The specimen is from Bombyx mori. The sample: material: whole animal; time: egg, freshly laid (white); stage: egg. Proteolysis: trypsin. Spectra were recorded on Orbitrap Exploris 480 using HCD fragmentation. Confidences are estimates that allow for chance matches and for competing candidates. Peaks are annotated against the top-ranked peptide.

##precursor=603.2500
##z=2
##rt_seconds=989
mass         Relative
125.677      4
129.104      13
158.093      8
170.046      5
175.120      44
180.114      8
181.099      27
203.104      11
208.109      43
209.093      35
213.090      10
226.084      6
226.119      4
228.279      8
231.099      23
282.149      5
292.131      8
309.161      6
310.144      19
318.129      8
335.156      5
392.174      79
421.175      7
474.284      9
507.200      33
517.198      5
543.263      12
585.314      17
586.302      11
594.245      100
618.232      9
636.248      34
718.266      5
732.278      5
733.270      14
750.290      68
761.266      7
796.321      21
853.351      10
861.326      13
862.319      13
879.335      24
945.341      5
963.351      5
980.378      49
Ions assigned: precursor-H2O 2+ (594.245), y3 (392.174), y6 (750.290), y8 (980.378), y1 (175.120), b2-H2O (208.109), b2-NH3 (209.093), y5 (636.248), y4 (507.200), y7 (879.335), TE internal (231.099), b7-H2O (796.321), b3-NH3 (310.144), y6-NH3 (733.270), y7-H2O (861.326), y7-NH3 (862.319), TE-CO internal (203.104), TE-H2O internal (213.090), b8-H2O (853.351), y5-H2O (618.232), y2-NH3 (318.129), y1-NH3 (158.093), b3-H2O (309.161), y6-H2O (732.278), y2 (335.156), y8-NH3 (963.351), b2 (226.119)
Assignment: QPTENEDGC[Carbamidomethyl]R
Chance of being right: 0.99
Mods: carbamidomethylation on C9
Molecular formula: C45H72N16O21S
Monoisotopic mass: 1204.4779 Da
Cleavages seen: 8 of 9
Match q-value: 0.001
Order not fixed by the main ion series: Q1-P2